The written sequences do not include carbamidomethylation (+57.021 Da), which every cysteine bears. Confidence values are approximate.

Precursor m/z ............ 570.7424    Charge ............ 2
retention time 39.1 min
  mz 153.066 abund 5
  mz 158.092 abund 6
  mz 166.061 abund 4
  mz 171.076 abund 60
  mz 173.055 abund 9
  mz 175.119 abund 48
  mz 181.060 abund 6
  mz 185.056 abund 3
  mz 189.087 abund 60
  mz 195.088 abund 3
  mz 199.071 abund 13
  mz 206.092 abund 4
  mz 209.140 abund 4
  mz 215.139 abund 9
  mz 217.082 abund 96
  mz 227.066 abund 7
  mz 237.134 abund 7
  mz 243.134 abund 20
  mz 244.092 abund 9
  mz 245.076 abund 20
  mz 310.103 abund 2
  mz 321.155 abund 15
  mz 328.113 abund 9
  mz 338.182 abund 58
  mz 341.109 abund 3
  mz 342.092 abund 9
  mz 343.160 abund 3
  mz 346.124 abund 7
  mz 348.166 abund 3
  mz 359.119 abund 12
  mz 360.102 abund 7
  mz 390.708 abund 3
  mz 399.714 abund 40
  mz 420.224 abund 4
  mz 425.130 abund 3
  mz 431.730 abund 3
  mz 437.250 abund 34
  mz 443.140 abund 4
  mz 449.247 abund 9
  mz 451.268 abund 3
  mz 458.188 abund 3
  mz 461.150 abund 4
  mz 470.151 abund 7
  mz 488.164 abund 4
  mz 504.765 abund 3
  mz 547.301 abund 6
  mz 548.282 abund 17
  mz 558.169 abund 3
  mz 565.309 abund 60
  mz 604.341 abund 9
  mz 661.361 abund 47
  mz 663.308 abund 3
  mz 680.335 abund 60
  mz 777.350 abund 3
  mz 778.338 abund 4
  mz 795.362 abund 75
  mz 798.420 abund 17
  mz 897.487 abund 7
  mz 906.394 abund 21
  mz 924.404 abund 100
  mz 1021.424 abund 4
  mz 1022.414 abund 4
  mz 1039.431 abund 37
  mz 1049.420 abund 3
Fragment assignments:
158.09: y1-17
175.12: y1
189.09: a2
199.07: b2-18
217.08: b2
227.07: internal DE-18
244.09: internal DQ
245.08: internal DE
321.16: y2-17
328.11: b3-18
338.18: y2
342.09: internal DED-18
343.16: internal DQV
346.12: b3
359.12: internal DDQ
360.10: internal DED
420.22: y3-17
437.25: y3
443.14: b4-18
458.19: internal DDQV
461.15: b4
488.16: internal EDDQ
547.30: y4-18
548.28: y4-17
558.17: b5-18
565.31: y4
663.31: y5-17
680.34: y5
777.35: y6-18
778.34: y6-17
795.36: y6
906.39: y7-18
924.40: y7
1021.42: y8-18
1039.43: y8
Call: TDEDDQVYR
Reliability: firm, 99%
Modified residues: none
Molecular formula: C46H69N13O21
Monoisotopic mass: 1139.4731 Da
Precursor mass error: -2.5 ppm
Source protein: Protein translocase subunit SecA 1 (secA1, Q5LWK0)
Position in protein: 411-419
Observed mass: 1139.470 Da

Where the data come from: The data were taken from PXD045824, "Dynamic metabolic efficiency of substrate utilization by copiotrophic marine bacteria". The study's record names Alteromonas macleodii and Ruegeria pomeroyi DSS-3. Experimental condition: strain: DSS-3; material: cells; medium: acetate. Protein digestion was performed with trypsin. What were the spectra measured on? Orbitrap Fusion.